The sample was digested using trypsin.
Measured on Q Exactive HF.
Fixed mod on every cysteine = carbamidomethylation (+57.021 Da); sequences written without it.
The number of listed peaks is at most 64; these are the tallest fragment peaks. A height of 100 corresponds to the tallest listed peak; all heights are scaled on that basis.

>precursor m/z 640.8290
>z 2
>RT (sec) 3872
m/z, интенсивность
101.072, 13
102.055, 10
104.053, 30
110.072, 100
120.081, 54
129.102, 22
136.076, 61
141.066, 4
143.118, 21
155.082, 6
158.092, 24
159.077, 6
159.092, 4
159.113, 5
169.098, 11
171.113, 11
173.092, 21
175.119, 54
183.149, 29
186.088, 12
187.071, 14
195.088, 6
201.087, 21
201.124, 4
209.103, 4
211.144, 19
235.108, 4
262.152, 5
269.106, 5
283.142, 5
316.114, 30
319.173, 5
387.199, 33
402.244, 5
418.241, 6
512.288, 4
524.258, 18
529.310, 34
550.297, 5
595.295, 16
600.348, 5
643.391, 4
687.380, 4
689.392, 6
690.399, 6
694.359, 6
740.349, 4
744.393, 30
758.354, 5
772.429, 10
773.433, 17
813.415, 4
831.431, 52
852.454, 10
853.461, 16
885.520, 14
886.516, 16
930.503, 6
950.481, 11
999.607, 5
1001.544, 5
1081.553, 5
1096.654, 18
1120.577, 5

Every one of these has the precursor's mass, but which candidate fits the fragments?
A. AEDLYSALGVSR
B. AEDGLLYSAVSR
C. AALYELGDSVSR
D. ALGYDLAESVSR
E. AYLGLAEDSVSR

Option A: AEDLYSALGVSR. The b and y ions that match come to 7 for A, 4 for B, 2 for C, 2 for D and 3 for E.

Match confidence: 0.99
Peak assignments: 175.119 [y1], 262.152 [y2], 418.241 [y4], 689.392 [y7], 852.454 [y8], 201.087 [b2], 316.114 [b3], 158.092 [y1-NH3], 173.092 [a2], 102.055 [E immonium], 136.076 [Y immonium]